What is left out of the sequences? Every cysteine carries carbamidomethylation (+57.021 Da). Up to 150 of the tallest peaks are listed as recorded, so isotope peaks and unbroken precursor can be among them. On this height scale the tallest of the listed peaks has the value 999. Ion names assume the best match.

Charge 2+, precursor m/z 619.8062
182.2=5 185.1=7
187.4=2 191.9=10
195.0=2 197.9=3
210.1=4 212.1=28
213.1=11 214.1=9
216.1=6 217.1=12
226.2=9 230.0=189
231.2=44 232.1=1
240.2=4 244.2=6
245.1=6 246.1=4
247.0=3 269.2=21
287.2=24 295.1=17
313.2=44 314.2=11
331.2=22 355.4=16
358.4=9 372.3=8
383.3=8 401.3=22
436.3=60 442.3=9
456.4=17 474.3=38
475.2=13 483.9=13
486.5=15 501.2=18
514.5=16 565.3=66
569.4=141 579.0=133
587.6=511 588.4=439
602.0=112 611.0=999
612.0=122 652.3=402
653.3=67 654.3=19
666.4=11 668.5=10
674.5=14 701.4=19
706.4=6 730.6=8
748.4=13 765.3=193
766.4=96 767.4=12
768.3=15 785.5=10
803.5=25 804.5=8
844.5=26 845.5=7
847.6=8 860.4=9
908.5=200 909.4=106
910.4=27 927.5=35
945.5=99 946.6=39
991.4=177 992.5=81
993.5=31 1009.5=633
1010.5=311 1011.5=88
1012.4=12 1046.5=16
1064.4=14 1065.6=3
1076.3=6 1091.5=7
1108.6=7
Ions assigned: y_3 +M[+15.9949]NR 436.3 | y_4 +E 565.3 | y_5 +S 652.3 | y_6 +I 765.3 | y_7 +E[+14.0157] 908.5 | y_8 +T 1009.5 | b_2 +TK 230.0 | b_3 +T 331.2 | b_4 +E[+14.0157] 474.3 | b_5 +I 587.6 | b_7 +SE 803.5 | y_8-H2O 991.4 | b_2-H2O 212.1 | b_3-H2O 313.2 | b_5-H2O or y_9²⁺ 569.4 | prec-H2O²⁺ 611.0 | b_4 M+1 475.2 | y_5 M+1 653.3 | y_6 M+1 766.4 | b_7 M+1 804.5 | y_7 M+1 909.4 | y_8-H2O M+1 992.5 | y_8 M+1 1010.5
Suggested sequence: TKTE[+14.0157]ISEM[+15.9949]NR (prob. 90%)
Mods: methylation on E4 and oxidation on M8
Elemental formula: C49H87N15O20S
Error: +0.5 ppm
Share of listed intensity explained: 72%
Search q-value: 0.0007
Protein's organism: Homo sapiens
Observed mass: 1237.598 Da
Order taken from the database: T1-K2, M8-R10

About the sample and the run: Sample: Homo sapiens. Recorded for this sample: strain: MCF-7; material: cells; extract: immunoprecipitate, in-gel trypsin digest. The proteins had been digested by trypsin. Fragment masses are of low resolution, good to about 0.5 m/z.